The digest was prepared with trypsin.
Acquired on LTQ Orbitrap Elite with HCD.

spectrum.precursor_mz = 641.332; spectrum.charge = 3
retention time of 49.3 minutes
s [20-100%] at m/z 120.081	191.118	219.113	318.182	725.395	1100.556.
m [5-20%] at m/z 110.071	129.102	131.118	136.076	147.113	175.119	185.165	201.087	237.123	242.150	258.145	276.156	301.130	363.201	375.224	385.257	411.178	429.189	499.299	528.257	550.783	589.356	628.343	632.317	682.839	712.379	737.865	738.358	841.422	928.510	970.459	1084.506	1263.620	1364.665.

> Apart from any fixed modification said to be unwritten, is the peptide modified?
No, none.

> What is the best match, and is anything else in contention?
HYQVLAEENIPENPLR
Reliability: 99%

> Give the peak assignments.
175.119 y1, 385.257 y3, 499.299 y4, 628.343 y5, 725.395 y6, 363.201 y6^2, 301.130 b2, 429.189 b3, 528.257 b4, 712.379 b6, 841.422 b7, 970.459 b8, 1084.506 b9, 632.317 y11-H2O^2, 411.178 b3-H2O, 201.087 int(AE), 110.071 imm(H), 136.076 imm(Y)
Looks chimeric with: FAVLQTYGDTTHTLVEK [z=3] - 147.113 y1, 219.113 b2, 276.156 y2, 318.182 b3, 375.224 y3, 589.356 y5, 928.510 y8, 1100.556 y10, 1263.620 y11, 1364.665 y12